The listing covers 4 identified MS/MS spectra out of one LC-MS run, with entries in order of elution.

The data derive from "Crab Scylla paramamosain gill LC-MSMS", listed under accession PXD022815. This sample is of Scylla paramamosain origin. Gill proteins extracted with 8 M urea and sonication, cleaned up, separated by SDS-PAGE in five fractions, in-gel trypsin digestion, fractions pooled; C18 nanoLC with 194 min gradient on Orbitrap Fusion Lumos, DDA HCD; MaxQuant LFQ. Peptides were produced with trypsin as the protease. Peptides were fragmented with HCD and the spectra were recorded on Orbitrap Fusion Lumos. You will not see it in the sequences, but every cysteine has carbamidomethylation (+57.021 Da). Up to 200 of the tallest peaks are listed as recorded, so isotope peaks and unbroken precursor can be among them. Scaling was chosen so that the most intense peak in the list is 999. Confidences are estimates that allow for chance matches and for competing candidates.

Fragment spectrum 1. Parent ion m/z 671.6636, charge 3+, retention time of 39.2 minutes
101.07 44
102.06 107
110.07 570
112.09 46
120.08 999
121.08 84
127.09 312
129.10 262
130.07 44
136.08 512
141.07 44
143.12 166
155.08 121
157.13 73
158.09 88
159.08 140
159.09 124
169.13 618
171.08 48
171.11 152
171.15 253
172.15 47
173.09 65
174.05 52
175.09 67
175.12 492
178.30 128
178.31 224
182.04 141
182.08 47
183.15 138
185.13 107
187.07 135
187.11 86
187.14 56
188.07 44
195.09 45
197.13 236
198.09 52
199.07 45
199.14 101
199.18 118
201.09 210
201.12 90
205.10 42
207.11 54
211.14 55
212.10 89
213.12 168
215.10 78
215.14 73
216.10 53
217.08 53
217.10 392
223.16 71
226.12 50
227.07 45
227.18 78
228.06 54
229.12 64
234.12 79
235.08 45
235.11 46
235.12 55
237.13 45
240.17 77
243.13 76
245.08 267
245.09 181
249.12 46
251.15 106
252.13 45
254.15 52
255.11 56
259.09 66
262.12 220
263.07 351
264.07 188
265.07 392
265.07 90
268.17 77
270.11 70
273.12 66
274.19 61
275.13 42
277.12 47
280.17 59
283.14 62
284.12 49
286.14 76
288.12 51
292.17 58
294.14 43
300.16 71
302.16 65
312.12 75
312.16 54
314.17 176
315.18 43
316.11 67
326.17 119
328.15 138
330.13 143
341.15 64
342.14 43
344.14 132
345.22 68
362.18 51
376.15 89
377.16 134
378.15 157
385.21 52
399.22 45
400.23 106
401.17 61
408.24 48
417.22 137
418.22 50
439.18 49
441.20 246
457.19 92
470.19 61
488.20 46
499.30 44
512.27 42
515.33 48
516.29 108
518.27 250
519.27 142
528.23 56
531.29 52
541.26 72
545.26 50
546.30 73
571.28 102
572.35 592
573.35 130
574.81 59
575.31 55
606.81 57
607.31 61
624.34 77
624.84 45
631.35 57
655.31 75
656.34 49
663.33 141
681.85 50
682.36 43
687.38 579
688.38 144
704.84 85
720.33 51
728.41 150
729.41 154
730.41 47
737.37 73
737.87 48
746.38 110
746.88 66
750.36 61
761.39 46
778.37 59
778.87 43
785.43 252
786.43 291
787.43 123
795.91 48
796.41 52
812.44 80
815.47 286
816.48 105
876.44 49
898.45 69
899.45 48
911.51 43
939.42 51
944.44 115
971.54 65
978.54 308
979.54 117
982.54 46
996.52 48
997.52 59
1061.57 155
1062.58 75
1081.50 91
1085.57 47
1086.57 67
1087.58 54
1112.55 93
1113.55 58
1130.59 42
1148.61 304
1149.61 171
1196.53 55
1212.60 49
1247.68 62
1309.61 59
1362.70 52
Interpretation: FNPVEDVSM(+15.99)YKDGGIAVR (0.90)
Share of listed intensity explained: 33% | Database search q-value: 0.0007 | Organism: Scylla paramamosain
Fragment annotation:
175.12	y1
274.19	y2
345.22	y3
515.33	y5
572.35	y6
687.38	y7
815.47	y8
408.24	y8++
978.54	y9
1212.60	y11
606.81	y11++
656.34	y12++
778.37	y14++
876.44	y16++
262.12	b2
158.09	y1-NH3
1061.57	y10-CH4SO
1148.61	y11-CH4SO
574.81	y11-CH4SO++
1247.68	y12-CH4SO
624.34	y12-CH4SO++
1362.70	y13-CH4SO
704.84	y13-H2O++
746.38	y14-CH4SO++
245.09	b2-NH3
342.14	b3-NH3
234.12	a2
326.17	internal PVE
344.14	internal VED
441.20	internal PVED
102.06	E immonium
112.09	R-NH3 immonium
120.08	F immonium
136.08	Y immonium
121.08	F immonium isotope
573.35	y6 isotope
575.31	y11-CH4SO++ isotope
607.31	y11++ isotope
624.84	y12-CH4SO++ isotope
688.38	y7 isotope
746.88	y14-CH4SO++ isotope
778.87	y14++ isotope
816.48	y8 isotope
979.54	y9 isotope
1062.58	y10-CH4SO isotope
1149.61	y11-CH4SO isotope

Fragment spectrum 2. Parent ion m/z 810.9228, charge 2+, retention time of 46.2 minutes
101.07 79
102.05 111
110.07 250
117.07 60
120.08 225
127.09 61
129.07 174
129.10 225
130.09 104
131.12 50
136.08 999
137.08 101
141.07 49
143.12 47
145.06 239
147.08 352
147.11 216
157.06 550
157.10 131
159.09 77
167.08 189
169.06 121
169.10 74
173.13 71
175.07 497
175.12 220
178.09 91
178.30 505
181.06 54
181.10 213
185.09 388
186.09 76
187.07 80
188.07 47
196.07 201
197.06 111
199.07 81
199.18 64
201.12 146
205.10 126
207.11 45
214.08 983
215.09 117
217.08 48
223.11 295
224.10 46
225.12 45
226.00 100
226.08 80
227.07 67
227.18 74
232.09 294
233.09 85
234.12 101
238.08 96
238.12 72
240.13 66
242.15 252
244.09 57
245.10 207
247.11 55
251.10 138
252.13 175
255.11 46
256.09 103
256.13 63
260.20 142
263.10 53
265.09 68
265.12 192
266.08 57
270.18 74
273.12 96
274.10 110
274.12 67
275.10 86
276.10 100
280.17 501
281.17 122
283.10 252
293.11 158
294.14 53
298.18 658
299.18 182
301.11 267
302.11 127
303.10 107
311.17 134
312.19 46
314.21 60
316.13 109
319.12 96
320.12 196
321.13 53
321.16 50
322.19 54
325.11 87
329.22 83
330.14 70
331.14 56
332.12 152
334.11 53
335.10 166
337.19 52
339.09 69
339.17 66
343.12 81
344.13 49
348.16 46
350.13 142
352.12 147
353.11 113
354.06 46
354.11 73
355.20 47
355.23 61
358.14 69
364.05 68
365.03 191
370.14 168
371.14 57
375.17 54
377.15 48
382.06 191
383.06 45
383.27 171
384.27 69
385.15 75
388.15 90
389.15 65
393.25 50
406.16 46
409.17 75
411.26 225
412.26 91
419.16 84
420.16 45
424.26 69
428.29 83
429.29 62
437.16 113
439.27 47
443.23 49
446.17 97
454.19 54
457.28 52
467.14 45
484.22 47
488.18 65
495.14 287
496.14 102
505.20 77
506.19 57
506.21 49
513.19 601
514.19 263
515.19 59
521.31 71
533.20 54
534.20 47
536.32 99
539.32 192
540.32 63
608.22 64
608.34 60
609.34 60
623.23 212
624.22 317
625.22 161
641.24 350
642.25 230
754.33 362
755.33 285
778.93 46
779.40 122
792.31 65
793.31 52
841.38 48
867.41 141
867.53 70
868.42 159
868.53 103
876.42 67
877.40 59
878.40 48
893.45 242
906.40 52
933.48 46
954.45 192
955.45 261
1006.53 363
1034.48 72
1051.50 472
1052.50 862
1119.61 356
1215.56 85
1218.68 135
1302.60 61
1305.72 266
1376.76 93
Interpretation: M(+15.99)PASVIINGGELTFR (0.90)
Share of listed intensity explained: 12% | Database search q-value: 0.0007 | Organism: Scylla paramamosain
Fragment annotation:
175.12	y1
322.19	y2
536.32	y4
779.40	y7
893.45	y8
1006.53	y9
1119.61	y10
1218.68	y11
1305.72	y12
1376.76	y13
245.10	b2
316.13	b3
876.42	y8-NH3
181.10	b2-CH4SO
252.13	b3-CH4SO
339.17	b4-CH4SO
385.15	b4-H2O
484.22	b5-H2O
778.93	p-CH4SO++
102.05	E immonium
120.08	F immonium

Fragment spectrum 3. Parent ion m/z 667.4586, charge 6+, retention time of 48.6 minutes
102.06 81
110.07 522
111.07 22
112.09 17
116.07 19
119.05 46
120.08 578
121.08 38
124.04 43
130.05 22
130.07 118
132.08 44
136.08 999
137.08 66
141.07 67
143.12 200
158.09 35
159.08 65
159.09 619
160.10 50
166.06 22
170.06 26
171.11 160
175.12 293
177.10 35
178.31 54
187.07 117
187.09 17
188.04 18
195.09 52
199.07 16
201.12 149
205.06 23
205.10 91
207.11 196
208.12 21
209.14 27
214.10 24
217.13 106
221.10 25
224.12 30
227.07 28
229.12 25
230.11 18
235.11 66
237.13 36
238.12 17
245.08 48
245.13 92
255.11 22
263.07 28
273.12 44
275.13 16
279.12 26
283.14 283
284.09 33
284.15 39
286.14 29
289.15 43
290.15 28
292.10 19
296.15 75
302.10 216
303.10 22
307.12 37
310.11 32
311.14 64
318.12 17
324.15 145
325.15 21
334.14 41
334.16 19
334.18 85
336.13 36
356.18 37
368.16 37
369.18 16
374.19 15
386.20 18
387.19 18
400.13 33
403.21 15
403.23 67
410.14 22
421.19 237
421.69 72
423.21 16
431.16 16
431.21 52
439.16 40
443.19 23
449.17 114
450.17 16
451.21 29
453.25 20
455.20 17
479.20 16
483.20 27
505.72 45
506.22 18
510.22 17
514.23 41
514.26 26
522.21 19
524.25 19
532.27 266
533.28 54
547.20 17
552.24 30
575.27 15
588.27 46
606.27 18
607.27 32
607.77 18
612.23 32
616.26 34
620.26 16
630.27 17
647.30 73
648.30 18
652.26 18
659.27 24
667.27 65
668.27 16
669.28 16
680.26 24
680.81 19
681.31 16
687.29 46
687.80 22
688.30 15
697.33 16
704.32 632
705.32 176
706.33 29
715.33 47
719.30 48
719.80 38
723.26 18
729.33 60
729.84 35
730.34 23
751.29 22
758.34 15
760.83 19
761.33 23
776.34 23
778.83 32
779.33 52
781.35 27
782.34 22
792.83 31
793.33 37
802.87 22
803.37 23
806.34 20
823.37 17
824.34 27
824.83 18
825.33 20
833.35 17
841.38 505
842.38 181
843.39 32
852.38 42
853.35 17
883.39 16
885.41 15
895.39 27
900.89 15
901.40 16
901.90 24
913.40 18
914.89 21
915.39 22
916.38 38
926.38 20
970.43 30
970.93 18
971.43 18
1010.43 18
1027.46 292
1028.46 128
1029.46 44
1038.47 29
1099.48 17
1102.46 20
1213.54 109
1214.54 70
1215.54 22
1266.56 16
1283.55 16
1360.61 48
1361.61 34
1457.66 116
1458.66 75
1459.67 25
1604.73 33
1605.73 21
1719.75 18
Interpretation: VAYFGEDIGM(+15.99)NSHHVHWHM(+15.99)DFPFWWHGDEIDR (0.98)
Share of listed intensity explained: 80% | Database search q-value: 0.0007
Fragment annotation:
175.12	y1
290.15	y2
403.23	y3
532.27	y4
647.30	y5
704.32	y6
841.38	y7
421.19	y7++
1027.46	y8
514.23	y8++
607.27	y9++
1360.61	y10
680.81	y10++
1457.66	y11
729.33	y11++
1604.73	y12
802.87	y12++
1719.75	y13
171.11	b2
334.18	b3
782.34	b7
1099.48	b10
158.09	y1-NH3
273.12	y2-NH3
386.20	y3-NH3
514.26	y4-H2O
630.27	y5-NH3
687.29	y6-NH3
823.37	y7-H2O
1010.43	y8-NH3
505.72	y8-NH3++
778.83	b14-H2O++
779.33	b14-NH3++
143.12	a2
159.08	internal GE-CO
177.10	internal FG-CO
187.07	internal GE
195.09	internal HG
201.12	internal DI-CO
205.06	internal GM(+15.99)
205.10	internal FG
207.11	internal AY-CO
209.14	internal HV-CO
217.13	internal FP-CO
227.07	internal ED-H2O
229.12	internal DI
235.11	internal AY
237.13	internal HV
245.08	internal ED
245.13	internal FP
263.07	internal M(+15.99)D
275.13	internal HH
283.14	internal YF-CO
284.09	internal GED-H2O
286.14	internal DIG
296.15	internal HW-CO
302.10	internal GED
310.11	internal HGD
311.14	internal YF
324.15	internal HW
334.14	internal FGE
334.16	internal FW
368.16	internal YFG
374.19	internal HHV
400.13	internal HM(+15.99)D
410.14	internal M(+15.99)DF
423.21	internal VHW
431.21	internal PFW
439.16	internal HGDE
449.17	internal FGED
510.22	internal WWH
547.20	internal HM(+15.99)DF
102.06	E immonium
110.07	H immonium
112.09	R-NH3 immonium
120.08	F immonium
136.08	Y immonium
159.09	W immonium
111.07	H immonium isotope
121.08	F immonium isotope
137.08	Y immonium isotope
160.10	W immonium isotope
208.12	internal AY-CO isotope
284.15	internal YF-CO isotope
303.10	internal GED isotope
325.15	internal HW isotope
421.69	y7++ isotope
450.17	internal FGED isotope
506.22	y8-NH3++ isotope
533.28	y4 isotope
607.77	y9++ isotope
648.30	y5 isotope
681.31	y10++ isotope
688.30	y6-NH3 isotope
705.32	y6 isotope
706.33	y6 2nd isotope
729.84	y11++ isotope
730.34	y11++ 2nd isotope
803.37	y12++ isotope
842.38	y7 isotope
843.39	y7 2nd isotope
1028.46	y8 isotope
1029.46	y8 2nd isotope
1361.61	y10 isotope
1458.66	y11 isotope
1459.67	y11 2nd isotope
1605.73	y12 isotope

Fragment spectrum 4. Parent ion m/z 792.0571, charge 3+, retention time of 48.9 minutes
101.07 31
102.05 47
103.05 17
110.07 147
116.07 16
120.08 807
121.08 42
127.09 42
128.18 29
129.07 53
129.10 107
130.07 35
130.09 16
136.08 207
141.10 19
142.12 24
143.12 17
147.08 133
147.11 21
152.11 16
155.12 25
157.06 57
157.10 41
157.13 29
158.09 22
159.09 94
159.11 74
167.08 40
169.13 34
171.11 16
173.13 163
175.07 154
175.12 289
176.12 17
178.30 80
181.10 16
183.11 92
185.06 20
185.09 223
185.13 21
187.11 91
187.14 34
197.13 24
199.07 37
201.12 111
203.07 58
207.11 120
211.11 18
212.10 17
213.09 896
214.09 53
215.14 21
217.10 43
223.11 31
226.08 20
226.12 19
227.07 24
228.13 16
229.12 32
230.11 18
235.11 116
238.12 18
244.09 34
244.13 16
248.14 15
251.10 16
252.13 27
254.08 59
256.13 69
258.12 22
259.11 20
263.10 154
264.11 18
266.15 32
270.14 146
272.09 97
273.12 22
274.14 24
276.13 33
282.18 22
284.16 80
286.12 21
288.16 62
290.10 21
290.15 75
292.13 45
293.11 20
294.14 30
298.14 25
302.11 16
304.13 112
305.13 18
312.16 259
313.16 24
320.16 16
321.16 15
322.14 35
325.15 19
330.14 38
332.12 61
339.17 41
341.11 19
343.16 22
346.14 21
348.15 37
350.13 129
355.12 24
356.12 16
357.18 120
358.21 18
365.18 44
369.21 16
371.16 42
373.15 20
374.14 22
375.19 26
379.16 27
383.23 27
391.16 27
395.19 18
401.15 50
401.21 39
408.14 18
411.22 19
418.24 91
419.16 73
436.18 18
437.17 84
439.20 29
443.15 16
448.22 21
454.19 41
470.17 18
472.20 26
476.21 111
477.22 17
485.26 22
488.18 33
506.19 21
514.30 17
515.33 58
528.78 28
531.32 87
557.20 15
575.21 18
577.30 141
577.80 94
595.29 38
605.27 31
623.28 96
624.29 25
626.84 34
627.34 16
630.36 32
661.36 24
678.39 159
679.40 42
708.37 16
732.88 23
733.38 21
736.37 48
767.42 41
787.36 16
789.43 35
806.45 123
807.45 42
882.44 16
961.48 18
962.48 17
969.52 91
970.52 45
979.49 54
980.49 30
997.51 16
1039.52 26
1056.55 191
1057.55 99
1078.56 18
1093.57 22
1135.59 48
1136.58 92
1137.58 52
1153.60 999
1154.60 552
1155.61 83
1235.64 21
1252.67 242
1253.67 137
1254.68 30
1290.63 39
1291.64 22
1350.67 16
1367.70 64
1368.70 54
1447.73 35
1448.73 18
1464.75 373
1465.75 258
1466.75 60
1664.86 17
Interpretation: SSFDSSVTVPDVPSYQFIKDR (0.99)
Share of listed intensity explained: 80% | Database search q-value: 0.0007 | Organism: Scylla paramamosain
Fragment annotation:
175.12	y1
290.15	y2
418.24	y3
531.32	y4
678.39	y5
806.45	y6
969.52	y7
485.26	y7++
1056.55	y8
528.78	y8++
1153.60	y9
577.30	y9++
1252.67	y10
626.84	y10++
1367.70	y11
1464.75	y12
732.88	y12++
1664.86	y14
175.07	b2
322.14	b3
437.17	b4
158.09	y1-NH3
273.12	y2-NH3
401.21	y3-NH3
514.30	y4-NH3
661.36	y5-NH3
789.43	y6-NH3
1039.52	y8-NH3
1135.59	y9-H2O
1136.58	y9-NH3
1235.64	y10-NH3
1350.67	y11-NH3
1447.73	y12-NH3
157.06	b2-H2O
304.13	b3-H2O
419.16	b4-H2O
506.19	b5-H2O
147.08	a2
294.14	a3
157.10	internal PS-CO
159.11	internal SV-CO
167.08	internal PS-H2O
169.13	internal VP-CO
173.13	internal VT-CO
183.11	internal VT-H2O
185.06	internal DS-H2O
185.09	internal PS
187.11	internal SV
197.13	internal VP
201.12	internal VT
203.07	internal DS
207.11	internal SF-CO
213.09	internal PD
217.10	internal SF-H2O
223.11	internal SY-CO
235.11	internal SF
244.13	internal KD
248.14	internal QF-CO
251.10	internal SY
256.13	internal SSV-H2O
263.10	internal FD
266.15	internal VPS-H2O
270.14	internal SVT-H2O
272.09	internal DSS-H2O
274.14	internal SSV
276.13	internal QF
284.16	internal VPS
288.16	internal SVT
290.10	internal DSS
292.13	internal YQ
312.16	internal VPD
330.14	internal PSY-H2O
332.12	internal SFD-H2O
348.15	internal PSY
350.13	internal SFD
375.19	internal SSVT
379.16	internal SYQ
411.22	internal VPDV
439.20	internal YQF
476.21	internal PSYQ
623.28	internal PSYQF
736.37	internal PSYQFI
101.07	Q immonium
120.08	F immonium
136.08	Y immonium
121.08	F immonium isotope
176.12	y1 isotope
214.09	internal PD isotope
264.11	internal FD isotope
305.13	b3-H2O isotope
313.16	internal VPD isotope
477.22	internal PSYQ isotope
577.80	y9++ isotope
624.29	internal PSYQF isotope
627.34	y10++ isotope
679.40	y5 isotope
733.38	y12++ isotope
807.45	y6 isotope
970.52	y7 isotope
1057.55	y8 isotope
1137.58	y9-NH3 isotope
1154.60	y9 isotope
1155.61	y9 2nd isotope
1253.67	y10 isotope
1254.68	y10 2nd isotope
1368.70	y11 isotope
1448.73	y12-NH3 isotope
1465.75	y12 isotope
1466.75	y12 2nd isotope